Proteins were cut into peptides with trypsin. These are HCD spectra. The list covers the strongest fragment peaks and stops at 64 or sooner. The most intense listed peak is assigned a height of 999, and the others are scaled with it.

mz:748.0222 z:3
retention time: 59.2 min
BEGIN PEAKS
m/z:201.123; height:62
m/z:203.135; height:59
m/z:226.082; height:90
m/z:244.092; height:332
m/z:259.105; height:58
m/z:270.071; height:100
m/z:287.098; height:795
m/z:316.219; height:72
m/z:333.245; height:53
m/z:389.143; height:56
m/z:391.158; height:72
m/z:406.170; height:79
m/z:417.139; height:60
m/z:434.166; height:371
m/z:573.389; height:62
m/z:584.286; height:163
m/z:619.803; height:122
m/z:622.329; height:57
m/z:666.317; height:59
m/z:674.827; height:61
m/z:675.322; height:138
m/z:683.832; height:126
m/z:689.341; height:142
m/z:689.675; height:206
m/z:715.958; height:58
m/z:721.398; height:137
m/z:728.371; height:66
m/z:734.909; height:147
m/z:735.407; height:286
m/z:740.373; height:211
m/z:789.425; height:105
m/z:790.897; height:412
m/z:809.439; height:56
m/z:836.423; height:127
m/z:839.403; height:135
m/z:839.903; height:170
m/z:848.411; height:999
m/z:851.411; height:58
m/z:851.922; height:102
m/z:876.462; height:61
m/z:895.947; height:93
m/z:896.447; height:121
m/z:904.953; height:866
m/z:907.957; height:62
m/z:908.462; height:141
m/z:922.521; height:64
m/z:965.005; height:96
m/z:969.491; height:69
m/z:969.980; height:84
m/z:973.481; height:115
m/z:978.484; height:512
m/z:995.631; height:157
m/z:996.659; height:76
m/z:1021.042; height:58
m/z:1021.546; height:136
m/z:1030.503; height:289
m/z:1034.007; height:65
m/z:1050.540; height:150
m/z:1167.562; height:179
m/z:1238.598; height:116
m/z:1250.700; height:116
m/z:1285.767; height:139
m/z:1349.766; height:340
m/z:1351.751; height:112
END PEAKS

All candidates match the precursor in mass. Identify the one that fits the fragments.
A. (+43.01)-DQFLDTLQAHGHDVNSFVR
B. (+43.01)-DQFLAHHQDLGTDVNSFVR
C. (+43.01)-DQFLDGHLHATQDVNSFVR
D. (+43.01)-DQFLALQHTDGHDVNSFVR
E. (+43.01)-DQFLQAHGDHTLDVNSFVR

Answer: A
Count the b and y ions that match: 17 for A, 8 for B, 9 for C, 10 for D and 10 for E.

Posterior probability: 0.99
Fragment assignments: 622.329: y5 | 721.398: y6 | 836.423: y7 | 973.481: y8 | 1030.503: y9 | 1167.562: y10 | 584.286: y10^2 | 1238.598: y11 | 619.803: y11^2 | 683.832: y12^2 | 740.373: y13^2 | 790.897: y14^2 | 848.411: y15^2 | 904.953: y16^2 | 978.484: y17^2 | 287.098: b2 | 434.166: b3 | 674.827: y12-H2O^2 | 675.322: y12-NH3^2 | 839.403: y15-H2O^2 | 839.903: y15-NH3^2 | 895.947: y16-H2O^2 | 896.447: y16-NH3^2 | 969.980: y17-NH3^2 | 1034.007: y18-NH3^2 | 270.071: b2-NH3 | 417.139: b3-NH3 | 259.105: a2 | 406.170: a3